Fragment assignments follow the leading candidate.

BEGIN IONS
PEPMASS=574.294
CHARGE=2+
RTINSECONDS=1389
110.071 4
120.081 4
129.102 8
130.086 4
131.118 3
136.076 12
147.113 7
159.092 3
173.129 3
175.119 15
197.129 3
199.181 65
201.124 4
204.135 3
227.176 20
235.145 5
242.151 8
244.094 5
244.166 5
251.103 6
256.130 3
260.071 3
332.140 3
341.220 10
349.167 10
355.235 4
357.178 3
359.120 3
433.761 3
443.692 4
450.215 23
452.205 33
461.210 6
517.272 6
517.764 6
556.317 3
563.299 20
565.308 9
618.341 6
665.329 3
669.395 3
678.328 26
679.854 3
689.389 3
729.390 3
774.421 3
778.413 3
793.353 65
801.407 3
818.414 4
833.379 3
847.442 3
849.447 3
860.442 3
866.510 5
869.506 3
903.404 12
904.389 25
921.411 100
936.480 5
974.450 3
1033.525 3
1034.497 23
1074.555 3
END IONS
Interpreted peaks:
175.119	y1
349.167	y2
450.215	y3
563.299	y4
678.328	y5
793.353	y6
921.411	y7
461.210	y7^2
1034.497	y8
227.176	b2
355.235	b3
332.140	y2-17
903.404	y7-18
904.389	y7-17
452.205	y7-18^2
199.181	a2
242.151	int(LQ)
244.094	int(QD)
357.178	int(LQD)
359.120	int(QDD)
ID: ILQDDLTC(pam)R
Reliability: 90%
Runners-up: nothing close
Modifications: propionamide on C8; Calculated monoisotopic mass: 1146.5703 Da; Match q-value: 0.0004; Taxon: Homo sapiens; Neutral mass: 1146.573 Da; Order not shown by the fragments: none

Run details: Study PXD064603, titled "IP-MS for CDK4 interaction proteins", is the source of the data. Sample organism: Homo sapiens. Flag immunoprecipitation-mass spectrometry was used to find proteins that interact with CDK4, seeking deubiquitinases that control CDK4 stability. HEK-293T cells were transfected with Flag-tagged CDK4 or an empty Flag vector and the anti-Flag pull-downs were compared. Recorded for this sample: strain: HEK-293T; material: cells; genotype: Flag-CDK4 overexpression; treatment: anti-Flag immunoprecipitation; time: 48 h after transfection; extract: Flag M2-agarose pull-down, SDS-PAGE. enzyme=trypsin. Spectra were recorded on Orbitrap Fusion Lumos using HCD fragmentation.